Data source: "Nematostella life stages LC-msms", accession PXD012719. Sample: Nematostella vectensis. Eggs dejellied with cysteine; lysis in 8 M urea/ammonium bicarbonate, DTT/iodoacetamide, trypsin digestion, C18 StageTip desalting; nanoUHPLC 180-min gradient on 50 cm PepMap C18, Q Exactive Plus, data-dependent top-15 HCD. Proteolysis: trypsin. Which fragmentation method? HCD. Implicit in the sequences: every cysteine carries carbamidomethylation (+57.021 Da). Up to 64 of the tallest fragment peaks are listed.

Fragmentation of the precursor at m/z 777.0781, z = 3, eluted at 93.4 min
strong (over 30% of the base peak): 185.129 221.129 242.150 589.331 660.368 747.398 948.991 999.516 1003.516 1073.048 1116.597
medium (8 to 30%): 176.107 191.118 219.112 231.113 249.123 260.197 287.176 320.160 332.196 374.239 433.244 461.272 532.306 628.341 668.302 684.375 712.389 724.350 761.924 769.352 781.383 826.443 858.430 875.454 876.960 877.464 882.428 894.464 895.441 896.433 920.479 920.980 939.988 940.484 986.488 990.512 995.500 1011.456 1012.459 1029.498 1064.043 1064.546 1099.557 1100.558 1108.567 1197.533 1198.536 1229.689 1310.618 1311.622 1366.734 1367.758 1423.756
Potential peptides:
1) IAFTGSTEVGHIIQQSAGASNLK (prob. 99%)
Explained intensity: 81%
Order not shown by the fragments: L22-K23
Fragment assignments: {"y2+": 260.197, "y3+": 374.239, "y4+": 461.272, "y5+": 532.306, "y6+": 589.331, "y7+": 660.368, "y8+": 747.398, "y9+": 875.454, "y10+": 1003.516, "y11+": 1116.597, "y12+": 1229.689, "y13+": 1366.734, "y14+": 1423.756, "y14++": 712.389, "y15++": 761.924, "y16++": 826.443, "y17++": 876.960, "y18++": 920.479, "y19++": 948.991, "y20++": 999.516, "y21++": 1073.048, "y22++": 1108.567, "b2+": 185.129, "b3+": 332.196, "b4+": 433.244, "y9-NH3+": 858.430, "y10-NH3+": 986.488, "y11-NH3+": 1099.557, "y19-H2O++": 939.988, "y19-NH3++": 940.484, "y20-H2O++": 990.512, "y21-H2O++": 1064.043, "y21-NH3++": 1064.546, "int. AF-CO": 191.118, "int. AF": 219.112, "int. FT-CO": 221.129, "int. FT-H2O": 231.113, "int. IQ": 242.150, "int. FT": 249.123, "int. AFT": 320.160, "y17++ 13C": 877.464, "y18++ 13C": 920.980, "y11-NH3+ 13C": 1100.558}